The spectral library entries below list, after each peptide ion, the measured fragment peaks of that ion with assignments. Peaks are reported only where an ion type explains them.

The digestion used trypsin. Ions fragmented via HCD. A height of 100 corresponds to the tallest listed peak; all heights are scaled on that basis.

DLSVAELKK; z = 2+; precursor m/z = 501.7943
peak 774.470 / 51 = y7, peak 687.438 / 16 = y6, peak 588.371 / 34 = y5, peak 517.334 / 8 = y4, peak 499.320 / 1 = y4-H2O, peak 397.209 / 3 = b4-H2O
peak 388.289 / 10 = y3, peak 387.739 / 4 = y7^2, peak 387.187 / 10 = int. SVAE, peak 371.227 / 1 = int. ELK, peak 316.149 / 7 = b3, peak 314.172 / 4 = int. AEL
peak 300.154 / 3 = int. VAE, peak 298.140 / 13 = b3-H2O, peak 275.208 / 15 = y2, peak 258.145 / 3 = int. SVA, peak 257.197 / 2 = y2-H2O, peak 242.185 / 8 = int. LK
peak 229.118 / 24 = b2, peak 201.123 / 100 = a2, peak 201.087 / 5 = int. AE, peak 187.108 / 6 = int. SV, peak 171.113 / 1 = int. VA, peak 159.112 / 10 = int. SV-CO
peak 147.112 / 6 = y1
Estimated probability: 99%

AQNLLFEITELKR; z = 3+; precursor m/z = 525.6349
peak 1148.669 / 38 = y9, peak 1035.586 / 100 = y8, peak 888.518 / 58 = y7, peak 759.469 / 54 = y6, peak 646.387 / 78 = y5, peak 545.340 / 23 = y4
peak 518.295 / 36 = y8^2, peak 416.300 / 22 = y3, peak 341.219 / 23 = int. NLL, peak 314.146 / 21 = b3, peak 297.120 / 8 = b3-NH3, peak 200.139 / 63 = y3-NH3^2
peak 200.103 / 46 = b2, peak 183.076 / 43 = b2-NH3, peak 175.119 / 59 = y1, peak 158.093 / 9 = y1-NH3
Estimated probability: 99%

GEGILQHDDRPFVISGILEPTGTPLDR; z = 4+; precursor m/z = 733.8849
peak 1721.862 / 4 = b16, peak 1121.532 / 3 = b10, peak 1039.040 / 15 = b19^2, peak 985.497 / 11 = y9, peak 974.519 / 16 = b18^2, peak 967.477 / 9 = y9-H2O
peak 917.976 / 48 = b17^2, peak 908.970 / 3 = b17-H2O^2, peak 861.434 / 67 = b16^2, peak 856.452 / 100 = y8, peak 852.427 / 29 = b16-H2O^2, peak 850.404 / 4 = b8
peak 838.441 / 23 = y8-H2O, peak 832.922 / 11 = b15^2, peak 823.921 / 3 = b15-H2O^2, peak 789.407 / 15 = b14^2, peak 759.399 / 33 = y7, peak 741.386 / 6 = y7-H2O
peak 683.833 / 10 = b12^2 M+1, peak 683.331 / 10 = b12^2, peak 658.351 / 38 = y6, peak 640.336 / 4 = y6-H2O, peak 601.332 / 9 = y5, peak 500.282 / 41 = y4
peak 483.257 / 7 = y4-NH3, peak 428.730 / 36 = y8^2, peak 419.724 / 8 = y8-H2O^2, peak 357.177 / 11 = b4, peak 329.181 / 9 = a4, peak 244.093 / 6 = b3
peak 243.134 / 7 = int. LE, peak 215.139 / 6 = int. LE-CO, peak 199.108 / 8 = int. PT, peak 187.071 / 4 = b2, peak 175.119 / 18 = y1, peak 171.113 / 11 = int. GI
peak 159.076 / 4 = a2, peak 143.118 / 3 = int. GI-CO
Estimated probability: 99%

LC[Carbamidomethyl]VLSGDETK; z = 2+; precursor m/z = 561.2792
peak 1008.459 / 17 = y9, peak 848.436 / 90 = y8, peak 830.421 / 7 = y8-H2O, peak 749.368 / 100 = y7, peak 731.361 / 4 = y7-H2O, peak 636.283 / 76 = y6
peak 549.252 / 25 = y5, peak 492.230 / 3 = y4, peak 389.131 / 11 = int. SGDE, peak 377.204 / 9 = y3, peak 375.192 / 2 = y7^2, peak 373.192 / 20 = b3
peak 359.193 / 11 = y3-H2O, peak 346.123 / 2 = int. DET, peak 274.122 / 86 = b2, peak 248.161 / 25 = y2, peak 246.128 / 19 = a2, peak 245.079 / 2 = int. DE
peak 213.160 / 3 = int. VL, peak 201.123 / 2 = int. LS, peak 185.165 / 3 = int. VL-CO, peak 183.113 / 3 = int. LS-H2O, peak 173.055 / 1 = int. GD, peak 147.112 / 7 = y1
Estimated probability: 99%